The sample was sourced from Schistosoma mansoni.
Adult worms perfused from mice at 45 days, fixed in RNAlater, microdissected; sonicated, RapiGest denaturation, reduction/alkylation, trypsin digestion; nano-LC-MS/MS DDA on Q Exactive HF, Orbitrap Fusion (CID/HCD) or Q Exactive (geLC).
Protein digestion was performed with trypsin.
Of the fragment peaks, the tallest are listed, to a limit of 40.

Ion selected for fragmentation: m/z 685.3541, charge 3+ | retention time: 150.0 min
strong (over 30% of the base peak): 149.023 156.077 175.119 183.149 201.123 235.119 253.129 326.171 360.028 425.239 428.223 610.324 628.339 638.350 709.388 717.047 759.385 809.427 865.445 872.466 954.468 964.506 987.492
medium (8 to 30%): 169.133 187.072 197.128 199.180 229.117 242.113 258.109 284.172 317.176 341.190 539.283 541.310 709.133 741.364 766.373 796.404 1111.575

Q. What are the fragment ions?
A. {"y2 +HK": 284.172, "y3 +G": 341.190, "y4 +S": 428.223, "y5 +I": 541.310, "y6 +S": 628.339, "y7 +M": 759.385, "y8 +L": 872.466, "y9 +D": 987.492, "b2 +VP": 197.128, "b4 +ID": 425.239, "b6 +VN": 638.350, "b7 +A": 709.388, "b9 +MN": 954.468, "y7-H2O": 741.364, "a2": 169.133, "internal SI": 201.123, "internal ID": 229.117, "internal PID": 326.171, "internal PIDVN": 539.283}

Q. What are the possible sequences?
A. VPIDVNAMNIDLMSISGHK, near certain

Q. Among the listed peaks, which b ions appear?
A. b2, b4, b6, b7 and b9.

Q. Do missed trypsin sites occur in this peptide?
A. The peptide contains none.

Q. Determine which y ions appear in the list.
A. y2, y3, y4, y5, y6, y7, y8 and y9.